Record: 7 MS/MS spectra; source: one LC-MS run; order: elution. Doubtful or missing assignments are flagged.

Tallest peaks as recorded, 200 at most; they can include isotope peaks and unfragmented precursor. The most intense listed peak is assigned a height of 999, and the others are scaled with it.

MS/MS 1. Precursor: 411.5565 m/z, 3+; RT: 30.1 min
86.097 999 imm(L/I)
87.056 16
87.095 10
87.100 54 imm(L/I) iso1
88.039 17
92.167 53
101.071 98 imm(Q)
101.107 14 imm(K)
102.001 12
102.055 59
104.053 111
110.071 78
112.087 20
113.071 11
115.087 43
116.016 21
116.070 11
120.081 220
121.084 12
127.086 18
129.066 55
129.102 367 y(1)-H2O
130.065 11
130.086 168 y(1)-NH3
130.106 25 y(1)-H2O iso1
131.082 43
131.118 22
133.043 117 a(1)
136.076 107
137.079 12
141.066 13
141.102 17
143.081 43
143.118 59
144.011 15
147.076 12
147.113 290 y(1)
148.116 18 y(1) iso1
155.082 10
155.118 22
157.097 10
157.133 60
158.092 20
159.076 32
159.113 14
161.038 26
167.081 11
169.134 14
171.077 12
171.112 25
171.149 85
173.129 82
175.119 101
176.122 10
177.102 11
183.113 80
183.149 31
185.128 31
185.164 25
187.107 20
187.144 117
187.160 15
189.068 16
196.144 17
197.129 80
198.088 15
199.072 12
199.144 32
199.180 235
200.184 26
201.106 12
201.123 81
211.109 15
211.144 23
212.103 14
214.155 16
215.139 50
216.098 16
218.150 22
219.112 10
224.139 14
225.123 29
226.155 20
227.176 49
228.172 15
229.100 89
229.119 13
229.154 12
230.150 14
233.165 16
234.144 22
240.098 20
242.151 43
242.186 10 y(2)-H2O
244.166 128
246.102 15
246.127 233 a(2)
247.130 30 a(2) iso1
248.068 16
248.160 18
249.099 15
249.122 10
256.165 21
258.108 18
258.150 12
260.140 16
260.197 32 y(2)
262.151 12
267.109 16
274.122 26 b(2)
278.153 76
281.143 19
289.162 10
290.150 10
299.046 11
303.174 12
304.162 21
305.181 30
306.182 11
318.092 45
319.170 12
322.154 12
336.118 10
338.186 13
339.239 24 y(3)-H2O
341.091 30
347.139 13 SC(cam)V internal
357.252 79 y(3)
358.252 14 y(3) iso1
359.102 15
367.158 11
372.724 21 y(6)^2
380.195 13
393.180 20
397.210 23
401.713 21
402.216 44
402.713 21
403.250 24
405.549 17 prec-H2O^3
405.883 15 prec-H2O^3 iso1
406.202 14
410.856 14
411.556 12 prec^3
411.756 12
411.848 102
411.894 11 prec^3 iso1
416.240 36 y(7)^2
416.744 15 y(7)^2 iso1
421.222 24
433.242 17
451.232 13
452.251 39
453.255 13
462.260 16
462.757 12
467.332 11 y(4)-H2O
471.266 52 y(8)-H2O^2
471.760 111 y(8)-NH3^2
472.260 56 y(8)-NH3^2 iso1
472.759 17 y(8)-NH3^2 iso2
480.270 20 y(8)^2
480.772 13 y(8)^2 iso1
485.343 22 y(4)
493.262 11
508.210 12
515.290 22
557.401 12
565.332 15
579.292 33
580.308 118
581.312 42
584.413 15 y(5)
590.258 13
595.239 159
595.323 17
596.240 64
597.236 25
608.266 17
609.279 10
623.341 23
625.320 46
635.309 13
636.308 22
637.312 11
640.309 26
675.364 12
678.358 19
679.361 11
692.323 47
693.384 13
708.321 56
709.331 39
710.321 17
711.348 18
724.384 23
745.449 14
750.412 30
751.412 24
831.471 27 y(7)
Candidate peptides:
1. C(cam)LQSC(cam)VKPLK, 99%
Molecular formula: C52H93N15O15S2
Precursor error: +4.8 ppm

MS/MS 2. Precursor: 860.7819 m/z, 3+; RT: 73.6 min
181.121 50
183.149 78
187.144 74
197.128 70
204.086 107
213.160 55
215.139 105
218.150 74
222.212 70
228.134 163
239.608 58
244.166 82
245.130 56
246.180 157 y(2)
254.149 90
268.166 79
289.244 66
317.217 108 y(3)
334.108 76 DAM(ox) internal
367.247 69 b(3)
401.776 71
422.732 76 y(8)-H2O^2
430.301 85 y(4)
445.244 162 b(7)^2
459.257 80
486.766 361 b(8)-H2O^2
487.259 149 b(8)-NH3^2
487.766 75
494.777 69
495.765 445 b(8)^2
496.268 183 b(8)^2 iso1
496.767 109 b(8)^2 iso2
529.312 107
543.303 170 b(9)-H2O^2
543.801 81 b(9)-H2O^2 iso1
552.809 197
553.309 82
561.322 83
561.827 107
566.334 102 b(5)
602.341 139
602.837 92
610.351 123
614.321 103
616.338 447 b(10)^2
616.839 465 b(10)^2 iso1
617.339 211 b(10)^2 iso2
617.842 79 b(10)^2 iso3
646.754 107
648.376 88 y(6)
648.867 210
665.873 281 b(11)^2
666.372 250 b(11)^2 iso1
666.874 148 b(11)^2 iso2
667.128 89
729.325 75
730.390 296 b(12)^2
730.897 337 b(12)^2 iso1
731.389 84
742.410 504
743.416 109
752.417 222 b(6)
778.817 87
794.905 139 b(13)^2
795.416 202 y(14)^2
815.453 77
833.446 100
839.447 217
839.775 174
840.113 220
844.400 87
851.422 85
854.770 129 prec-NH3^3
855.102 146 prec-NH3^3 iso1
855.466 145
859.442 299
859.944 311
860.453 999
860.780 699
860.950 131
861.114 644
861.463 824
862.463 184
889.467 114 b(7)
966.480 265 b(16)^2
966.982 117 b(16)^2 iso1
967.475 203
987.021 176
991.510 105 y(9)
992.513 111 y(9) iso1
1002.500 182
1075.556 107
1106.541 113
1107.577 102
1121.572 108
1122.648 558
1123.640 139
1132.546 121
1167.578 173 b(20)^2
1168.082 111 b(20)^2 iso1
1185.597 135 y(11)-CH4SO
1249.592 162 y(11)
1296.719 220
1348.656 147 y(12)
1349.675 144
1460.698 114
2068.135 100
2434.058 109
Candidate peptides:
1. RPIAQWHTLQVEEEVDAM(ox)LAVK picked at isotope +1, 99%
Molecular formula: C114H183N31O35S

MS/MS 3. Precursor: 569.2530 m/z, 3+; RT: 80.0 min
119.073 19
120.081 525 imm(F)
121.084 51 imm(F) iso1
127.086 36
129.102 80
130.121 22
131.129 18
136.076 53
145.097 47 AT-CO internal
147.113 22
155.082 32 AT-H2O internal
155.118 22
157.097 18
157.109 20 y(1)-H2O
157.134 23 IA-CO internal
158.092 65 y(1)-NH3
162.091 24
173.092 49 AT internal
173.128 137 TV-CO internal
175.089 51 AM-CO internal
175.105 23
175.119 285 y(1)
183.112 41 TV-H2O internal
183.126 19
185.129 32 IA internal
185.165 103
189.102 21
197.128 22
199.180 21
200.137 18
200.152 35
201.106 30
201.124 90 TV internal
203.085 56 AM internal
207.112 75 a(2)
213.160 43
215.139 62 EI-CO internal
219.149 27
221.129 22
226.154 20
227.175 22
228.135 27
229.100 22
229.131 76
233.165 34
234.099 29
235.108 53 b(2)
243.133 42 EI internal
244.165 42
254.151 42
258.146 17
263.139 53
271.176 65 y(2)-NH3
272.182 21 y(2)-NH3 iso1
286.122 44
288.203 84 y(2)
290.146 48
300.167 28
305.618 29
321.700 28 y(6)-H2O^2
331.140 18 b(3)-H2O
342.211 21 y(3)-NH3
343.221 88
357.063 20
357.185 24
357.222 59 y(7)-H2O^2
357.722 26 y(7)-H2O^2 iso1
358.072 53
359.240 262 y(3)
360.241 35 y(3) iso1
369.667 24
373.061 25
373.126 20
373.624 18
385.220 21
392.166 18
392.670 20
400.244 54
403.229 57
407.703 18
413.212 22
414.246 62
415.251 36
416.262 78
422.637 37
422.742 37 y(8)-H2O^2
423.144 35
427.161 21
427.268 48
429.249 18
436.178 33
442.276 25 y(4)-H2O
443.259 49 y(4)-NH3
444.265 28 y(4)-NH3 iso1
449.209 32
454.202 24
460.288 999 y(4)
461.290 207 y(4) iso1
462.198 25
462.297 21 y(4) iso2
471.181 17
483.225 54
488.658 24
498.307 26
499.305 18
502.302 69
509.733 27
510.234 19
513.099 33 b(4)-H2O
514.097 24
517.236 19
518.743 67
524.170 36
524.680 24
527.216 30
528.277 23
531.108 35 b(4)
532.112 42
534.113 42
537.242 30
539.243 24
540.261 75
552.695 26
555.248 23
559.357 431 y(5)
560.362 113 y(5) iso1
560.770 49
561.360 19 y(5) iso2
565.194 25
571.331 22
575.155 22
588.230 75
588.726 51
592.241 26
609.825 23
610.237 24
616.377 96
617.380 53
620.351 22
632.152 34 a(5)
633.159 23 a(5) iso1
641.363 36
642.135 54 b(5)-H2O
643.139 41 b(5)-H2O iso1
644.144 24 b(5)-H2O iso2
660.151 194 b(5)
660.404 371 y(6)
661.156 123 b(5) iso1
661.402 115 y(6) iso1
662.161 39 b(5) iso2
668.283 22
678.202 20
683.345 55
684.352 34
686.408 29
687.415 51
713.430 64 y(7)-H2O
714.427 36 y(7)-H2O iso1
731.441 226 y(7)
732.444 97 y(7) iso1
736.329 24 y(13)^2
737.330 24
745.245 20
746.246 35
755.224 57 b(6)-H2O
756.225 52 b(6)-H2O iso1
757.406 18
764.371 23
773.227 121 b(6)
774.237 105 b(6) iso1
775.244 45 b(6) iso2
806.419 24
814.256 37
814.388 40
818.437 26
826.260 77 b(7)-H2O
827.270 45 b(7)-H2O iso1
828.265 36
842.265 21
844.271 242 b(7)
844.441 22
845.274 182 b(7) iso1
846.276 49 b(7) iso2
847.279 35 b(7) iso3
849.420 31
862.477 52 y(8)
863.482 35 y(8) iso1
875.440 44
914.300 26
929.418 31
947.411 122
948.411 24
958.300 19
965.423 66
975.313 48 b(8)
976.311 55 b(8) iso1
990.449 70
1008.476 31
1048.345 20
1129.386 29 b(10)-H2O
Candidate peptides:
1. FSNEEIAMATVTALR with an iron(III) ion in place of three protons (+52.911 Da) (unlocalised), 90%

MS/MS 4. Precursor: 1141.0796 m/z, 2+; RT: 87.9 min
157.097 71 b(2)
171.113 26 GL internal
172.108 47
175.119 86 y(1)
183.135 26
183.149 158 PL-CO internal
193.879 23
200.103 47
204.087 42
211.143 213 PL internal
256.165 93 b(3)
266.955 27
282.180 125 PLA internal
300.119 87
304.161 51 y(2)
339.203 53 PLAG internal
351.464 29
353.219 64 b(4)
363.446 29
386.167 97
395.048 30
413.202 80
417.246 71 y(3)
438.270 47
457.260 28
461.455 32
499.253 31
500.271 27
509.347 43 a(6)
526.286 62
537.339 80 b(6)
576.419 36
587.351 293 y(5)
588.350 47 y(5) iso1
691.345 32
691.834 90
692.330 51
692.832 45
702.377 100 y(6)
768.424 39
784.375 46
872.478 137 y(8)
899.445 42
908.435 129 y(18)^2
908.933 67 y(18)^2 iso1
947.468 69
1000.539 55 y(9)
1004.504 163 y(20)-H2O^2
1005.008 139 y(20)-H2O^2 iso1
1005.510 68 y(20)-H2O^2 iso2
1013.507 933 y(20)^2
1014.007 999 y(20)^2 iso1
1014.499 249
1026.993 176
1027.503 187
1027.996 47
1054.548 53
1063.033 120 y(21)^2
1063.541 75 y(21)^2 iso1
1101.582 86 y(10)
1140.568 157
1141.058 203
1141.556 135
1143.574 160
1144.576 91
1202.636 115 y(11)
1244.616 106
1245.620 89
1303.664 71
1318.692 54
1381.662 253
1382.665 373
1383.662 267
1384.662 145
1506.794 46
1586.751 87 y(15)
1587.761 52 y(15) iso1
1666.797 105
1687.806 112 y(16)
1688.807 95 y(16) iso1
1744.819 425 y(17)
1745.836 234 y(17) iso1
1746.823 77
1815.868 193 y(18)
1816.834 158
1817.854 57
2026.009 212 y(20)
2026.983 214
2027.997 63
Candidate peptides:
1. GVVPLAGTD(-h2o)GETTTQGLDGLLER, 70%
2. GVVPLAGTDGE(-h2o)TTTQGLDGLLER, 15%

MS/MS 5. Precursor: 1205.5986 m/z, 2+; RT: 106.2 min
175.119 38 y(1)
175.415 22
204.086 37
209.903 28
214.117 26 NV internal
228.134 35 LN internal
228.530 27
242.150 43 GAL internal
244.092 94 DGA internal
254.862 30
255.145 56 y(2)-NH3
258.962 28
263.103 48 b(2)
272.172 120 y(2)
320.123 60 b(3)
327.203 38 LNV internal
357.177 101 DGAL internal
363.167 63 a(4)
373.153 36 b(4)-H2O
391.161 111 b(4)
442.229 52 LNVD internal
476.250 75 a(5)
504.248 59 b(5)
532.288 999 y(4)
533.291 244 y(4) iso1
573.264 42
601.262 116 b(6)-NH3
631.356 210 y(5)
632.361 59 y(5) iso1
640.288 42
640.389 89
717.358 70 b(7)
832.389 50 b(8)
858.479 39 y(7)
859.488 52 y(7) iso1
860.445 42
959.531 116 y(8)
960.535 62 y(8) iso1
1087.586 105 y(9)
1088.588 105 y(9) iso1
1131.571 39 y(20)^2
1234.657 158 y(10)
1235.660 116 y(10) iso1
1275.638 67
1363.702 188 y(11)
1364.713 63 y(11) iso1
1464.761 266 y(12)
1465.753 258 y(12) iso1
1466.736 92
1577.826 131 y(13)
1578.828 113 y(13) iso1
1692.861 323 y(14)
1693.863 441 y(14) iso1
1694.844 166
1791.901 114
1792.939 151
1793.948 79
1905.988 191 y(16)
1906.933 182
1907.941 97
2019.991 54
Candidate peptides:
1. FDGALNVDLTEFQTNLVPYPR picked at isotope +1, 40%

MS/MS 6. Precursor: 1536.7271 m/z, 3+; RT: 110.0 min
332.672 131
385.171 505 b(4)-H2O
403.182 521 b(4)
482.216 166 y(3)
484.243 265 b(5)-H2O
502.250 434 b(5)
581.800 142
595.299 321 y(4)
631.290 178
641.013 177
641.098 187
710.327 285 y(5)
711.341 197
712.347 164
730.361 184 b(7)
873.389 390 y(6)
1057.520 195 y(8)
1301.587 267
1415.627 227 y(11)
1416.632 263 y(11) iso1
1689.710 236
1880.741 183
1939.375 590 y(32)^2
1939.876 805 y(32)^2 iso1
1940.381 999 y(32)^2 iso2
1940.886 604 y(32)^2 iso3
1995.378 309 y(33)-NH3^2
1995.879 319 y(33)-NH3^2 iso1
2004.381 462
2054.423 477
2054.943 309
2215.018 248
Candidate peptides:
1. VSDTVVEPYNATLSIHQLVENTDETYC(cam)IDNEALYDIC(cam)FR picked at isotope +1, 35%
2. VSDTVVEPYNATLSIHQLVENTDETYC(cam)IDN(deam)EALYDIC(cam)FR, 20%

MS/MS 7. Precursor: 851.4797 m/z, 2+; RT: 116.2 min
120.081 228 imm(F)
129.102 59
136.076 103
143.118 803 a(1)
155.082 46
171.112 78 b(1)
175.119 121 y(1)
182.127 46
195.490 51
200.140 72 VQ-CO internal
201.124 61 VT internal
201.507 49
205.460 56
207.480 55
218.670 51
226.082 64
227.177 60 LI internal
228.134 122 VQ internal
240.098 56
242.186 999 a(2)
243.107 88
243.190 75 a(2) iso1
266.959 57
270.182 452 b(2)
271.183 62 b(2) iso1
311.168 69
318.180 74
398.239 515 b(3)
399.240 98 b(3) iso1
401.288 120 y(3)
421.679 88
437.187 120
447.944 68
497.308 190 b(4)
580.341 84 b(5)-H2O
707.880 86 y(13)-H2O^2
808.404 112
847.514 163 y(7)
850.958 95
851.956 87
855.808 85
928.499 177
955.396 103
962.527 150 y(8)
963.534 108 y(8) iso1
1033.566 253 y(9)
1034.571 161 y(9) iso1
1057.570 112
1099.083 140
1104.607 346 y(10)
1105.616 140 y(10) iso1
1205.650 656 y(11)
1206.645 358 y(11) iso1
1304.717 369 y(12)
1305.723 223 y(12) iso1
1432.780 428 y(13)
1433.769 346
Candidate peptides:
1. (cam)-IVQVTAADAFLDLIR, 85%
Molecular formula: C77H128N20O23
Precursor error: -0.7 ppm

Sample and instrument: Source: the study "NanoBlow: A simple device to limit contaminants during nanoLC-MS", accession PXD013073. The sample was sourced from Mus musculus. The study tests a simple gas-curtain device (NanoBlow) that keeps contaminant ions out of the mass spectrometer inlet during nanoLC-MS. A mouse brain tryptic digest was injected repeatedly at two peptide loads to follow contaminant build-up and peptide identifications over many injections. The sample: material: brain tryptic digest; dose: 100 ng peptide injected. The digest was prepared with trypsin. Instrument: Q Exactive, HCD.